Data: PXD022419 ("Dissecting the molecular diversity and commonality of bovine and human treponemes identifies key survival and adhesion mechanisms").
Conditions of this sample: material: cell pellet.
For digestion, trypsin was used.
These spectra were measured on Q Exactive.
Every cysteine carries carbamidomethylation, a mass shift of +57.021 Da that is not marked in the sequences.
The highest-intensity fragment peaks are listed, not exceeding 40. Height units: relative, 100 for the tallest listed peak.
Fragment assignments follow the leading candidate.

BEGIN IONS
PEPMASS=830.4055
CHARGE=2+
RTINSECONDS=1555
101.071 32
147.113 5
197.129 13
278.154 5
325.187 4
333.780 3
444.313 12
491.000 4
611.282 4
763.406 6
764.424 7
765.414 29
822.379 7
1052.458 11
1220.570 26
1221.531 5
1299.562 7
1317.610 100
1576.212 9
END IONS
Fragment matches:
m/z 147.113: y1
m/z 278.154: y2
m/z 822.379: y7
m/z 1317.610: y12
m/z 197.129: b2-H2O
m/z 325.187: b3-H2O
m/z 101.071: immonium Q
Best hit: ITQPPATEQQNSSMK (strong)
Modifications: none; Molecular formula: C68H114N20O26S; Calculated mass: 1658.7934 Da; Bonds covered: 4 of 14; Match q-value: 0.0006; Precursor neutral mass: 1658.796 Da